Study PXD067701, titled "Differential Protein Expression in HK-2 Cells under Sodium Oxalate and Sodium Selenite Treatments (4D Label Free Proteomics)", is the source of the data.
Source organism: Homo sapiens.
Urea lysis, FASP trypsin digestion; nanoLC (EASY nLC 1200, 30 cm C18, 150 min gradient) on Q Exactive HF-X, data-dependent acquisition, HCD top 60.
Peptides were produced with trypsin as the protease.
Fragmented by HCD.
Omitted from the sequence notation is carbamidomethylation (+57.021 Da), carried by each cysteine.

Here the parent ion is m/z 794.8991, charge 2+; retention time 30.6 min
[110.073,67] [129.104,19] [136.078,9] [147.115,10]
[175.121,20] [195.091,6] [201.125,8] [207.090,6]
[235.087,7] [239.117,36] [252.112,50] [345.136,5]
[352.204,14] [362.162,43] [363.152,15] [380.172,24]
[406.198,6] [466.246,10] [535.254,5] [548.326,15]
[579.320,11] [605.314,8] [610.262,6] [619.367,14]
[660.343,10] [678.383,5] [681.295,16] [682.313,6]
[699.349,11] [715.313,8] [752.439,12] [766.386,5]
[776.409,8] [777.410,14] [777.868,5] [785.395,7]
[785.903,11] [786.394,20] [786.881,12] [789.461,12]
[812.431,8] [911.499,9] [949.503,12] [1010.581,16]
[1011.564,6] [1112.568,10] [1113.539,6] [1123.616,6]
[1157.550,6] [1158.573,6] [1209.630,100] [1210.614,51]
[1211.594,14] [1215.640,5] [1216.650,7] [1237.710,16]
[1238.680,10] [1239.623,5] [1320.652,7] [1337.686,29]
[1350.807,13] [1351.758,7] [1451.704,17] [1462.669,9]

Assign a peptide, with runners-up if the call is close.
#1 HNQPYCGIAPYIR	99%

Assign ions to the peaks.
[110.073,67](Imm-H) [129.104,19](none) [136.078,9](Imm-Y) [147.115,10](none)
[175.121,20](y1) [195.091,6](none) [201.125,8](none) [207.090,6](none)
[235.087,7](b2-NH3) [239.117,36](none) [252.112,50](b2) [345.136,5](none)
[352.204,14](none) [362.162,43](b3-H2O) [363.152,15](none) [380.172,24](b3)
[406.198,6](none) [466.246,10](none) [535.254,5](none) [548.326,15](y4)
[579.320,11](none) [605.314,8](y10(2+)) [610.262,6](none) [619.367,14](y5)
[660.343,10](none) [678.383,5](none) [681.295,16](none) [682.313,6](none)
[699.349,11](none) [715.313,8](none) [752.439,12](none) [766.386,5](none)
[776.409,8](none) [777.410,14](none) [777.868,5](none) [785.395,7](none)
[785.903,11](none) [786.394,20](none) [786.881,12](none) [789.461,12](none)
[812.431,8](none) [911.499,9](none) [949.503,12](y8) [1010.581,16](none)
[1011.564,6](none) [1112.568,10](y9) [1113.539,6](none) [1123.616,6](none)
[1157.550,6](none) [1158.573,6](none) [1209.630,100](y10) [1210.614,51](none)
[1211.594,14](none) [1215.640,5](none) [1216.650,7](none) [1237.710,16](none)
[1238.680,10](none) [1239.623,5](none) [1320.652,7](y11-NH3) [1337.686,29](y11)
[1350.807,13](none) [1351.758,7](none) [1451.704,17](none) [1462.669,9](none)

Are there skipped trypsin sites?
There are none.

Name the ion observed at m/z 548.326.
The m/z 548.326 peak is y4, meaning the last 4 residues (PYIR), charge 1+.

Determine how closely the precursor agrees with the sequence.
Computed m/z 794.8881, giving +13.8 ppm error.